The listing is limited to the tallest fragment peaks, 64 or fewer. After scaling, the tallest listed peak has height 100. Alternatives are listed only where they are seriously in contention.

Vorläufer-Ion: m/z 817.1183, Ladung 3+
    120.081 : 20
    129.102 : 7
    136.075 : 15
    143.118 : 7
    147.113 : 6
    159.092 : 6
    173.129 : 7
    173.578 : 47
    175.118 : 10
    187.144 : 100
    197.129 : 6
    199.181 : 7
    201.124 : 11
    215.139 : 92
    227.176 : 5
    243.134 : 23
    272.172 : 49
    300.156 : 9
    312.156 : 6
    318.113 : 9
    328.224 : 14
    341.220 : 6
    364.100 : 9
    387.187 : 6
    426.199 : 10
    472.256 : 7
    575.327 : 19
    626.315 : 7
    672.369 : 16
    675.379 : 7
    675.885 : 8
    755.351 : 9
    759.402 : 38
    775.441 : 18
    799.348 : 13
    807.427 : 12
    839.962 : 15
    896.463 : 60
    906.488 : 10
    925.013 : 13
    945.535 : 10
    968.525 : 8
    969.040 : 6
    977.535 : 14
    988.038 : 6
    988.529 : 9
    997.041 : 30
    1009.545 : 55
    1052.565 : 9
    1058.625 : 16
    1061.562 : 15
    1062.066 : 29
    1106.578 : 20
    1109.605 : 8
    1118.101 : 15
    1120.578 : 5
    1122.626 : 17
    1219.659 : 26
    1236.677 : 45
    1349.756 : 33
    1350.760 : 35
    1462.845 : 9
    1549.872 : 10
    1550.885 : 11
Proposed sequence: TLLEGSGLESIINIIHSSLAEPR
Probability correct: 99%
Other candidates: none close
Modifications: none; Chemical formula: C107H181N29O36; Calculated mass: 2448.3224 Da; Mass error: +4.4 ppm; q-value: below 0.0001; Measured neutral mass: 2448.333 Da; Order not fixed by the main ion series: T1-L2, G7-L8, S18-L19, A20-E21
Peak labels:
187.144 → a2
215.139 → b2
896.463 → y8
1009.545 → y9
272.172 → y2
1236.677 → y11
759.402 → y7
1350.760 → y12 M+1
1349.756 → y12
997.041 → y19++
1062.066 → y20++ M+1
1219.659 → y11-NH3
243.134 → internal-LE
775.441 → y14++
1122.626 → y10
672.369 → y6
1118.101 → y21++
1061.562 → y20++
839.962 → y15++
328.224 → b3
925.013 → y17++
1550.885 → y14 M+1
201.124 → internal-SI
1549.872 → y14
175.118 → y1
1462.845 → y13
300.156 → internal-LEG
988.529 → y19-NH3++
1052.565 → y20-H2O++
968.525 → y18++
1109.605 → y21-NH3++
675.885 → y12++ M+1
675.379 → y12++
472.256 → y4
199.181 → internal-LL-CO
173.129 → internal-SI-CO
341.220 → internal-IIN
197.129 → b2-H2O
387.187 → internal-LEGS
988.038 → y19-H2O++
227.176 → internal-LL

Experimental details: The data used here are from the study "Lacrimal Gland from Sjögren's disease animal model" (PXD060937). The sample analysed here came from Mus musculus. Sample conditions: material: lacrimal gland; strain: NOR/LtJ (NOD-derived); health: Sjögren's disease model (dry eye); time: 38 weeks of age; extract: urea lysate, S-Trap tryptic digest. The enzyme used for digestion was trypsin. The spectra come from Orbitrap Fusion ETD, and fragmentation was by HCD.